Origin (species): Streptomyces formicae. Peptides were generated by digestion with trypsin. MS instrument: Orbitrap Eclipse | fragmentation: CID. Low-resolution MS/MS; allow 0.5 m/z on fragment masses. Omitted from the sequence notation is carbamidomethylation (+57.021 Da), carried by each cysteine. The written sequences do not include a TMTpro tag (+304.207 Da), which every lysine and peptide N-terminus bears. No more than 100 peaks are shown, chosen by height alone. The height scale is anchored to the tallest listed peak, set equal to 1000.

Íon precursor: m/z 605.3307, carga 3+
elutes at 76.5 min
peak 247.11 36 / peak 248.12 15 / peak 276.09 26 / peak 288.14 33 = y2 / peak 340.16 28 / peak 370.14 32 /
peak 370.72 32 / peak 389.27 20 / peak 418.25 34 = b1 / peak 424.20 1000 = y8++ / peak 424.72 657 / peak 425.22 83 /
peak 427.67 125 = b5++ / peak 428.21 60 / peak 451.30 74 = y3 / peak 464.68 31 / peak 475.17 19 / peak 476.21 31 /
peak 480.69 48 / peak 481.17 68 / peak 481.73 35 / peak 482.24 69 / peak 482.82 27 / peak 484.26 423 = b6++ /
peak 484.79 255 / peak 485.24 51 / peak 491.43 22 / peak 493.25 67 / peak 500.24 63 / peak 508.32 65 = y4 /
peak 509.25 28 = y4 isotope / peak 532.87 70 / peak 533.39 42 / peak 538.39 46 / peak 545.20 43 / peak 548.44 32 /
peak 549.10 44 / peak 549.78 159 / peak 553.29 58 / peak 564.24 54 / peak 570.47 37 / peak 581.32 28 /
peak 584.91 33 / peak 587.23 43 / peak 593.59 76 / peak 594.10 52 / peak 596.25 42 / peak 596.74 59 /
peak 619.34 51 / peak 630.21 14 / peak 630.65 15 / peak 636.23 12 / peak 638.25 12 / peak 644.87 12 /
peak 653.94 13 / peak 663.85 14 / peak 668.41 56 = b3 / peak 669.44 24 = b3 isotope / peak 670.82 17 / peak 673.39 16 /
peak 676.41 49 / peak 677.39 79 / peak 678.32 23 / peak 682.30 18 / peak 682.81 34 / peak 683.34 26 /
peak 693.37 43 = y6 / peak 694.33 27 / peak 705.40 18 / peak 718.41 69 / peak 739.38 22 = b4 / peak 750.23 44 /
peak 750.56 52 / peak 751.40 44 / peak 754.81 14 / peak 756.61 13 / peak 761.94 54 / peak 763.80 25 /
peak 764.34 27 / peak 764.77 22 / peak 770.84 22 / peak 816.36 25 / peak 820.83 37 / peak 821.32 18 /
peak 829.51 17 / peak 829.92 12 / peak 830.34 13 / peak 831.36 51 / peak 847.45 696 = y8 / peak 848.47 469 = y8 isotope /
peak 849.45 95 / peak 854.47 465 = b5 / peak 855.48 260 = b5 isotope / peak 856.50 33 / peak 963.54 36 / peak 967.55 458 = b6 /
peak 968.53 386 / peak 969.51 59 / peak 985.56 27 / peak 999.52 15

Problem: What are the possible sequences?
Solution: ISYADLPGGQGYLR, 99%

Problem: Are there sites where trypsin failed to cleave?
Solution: Missed sites: 0.

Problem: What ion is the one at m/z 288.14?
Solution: The signal at m/z 288.14 is annotated y2: the last 2 residues (LR), charge 1+.

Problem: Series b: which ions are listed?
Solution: b1, b3, b4, b5 and b6.

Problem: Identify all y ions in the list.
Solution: y2, y3, y4, y6 and y8.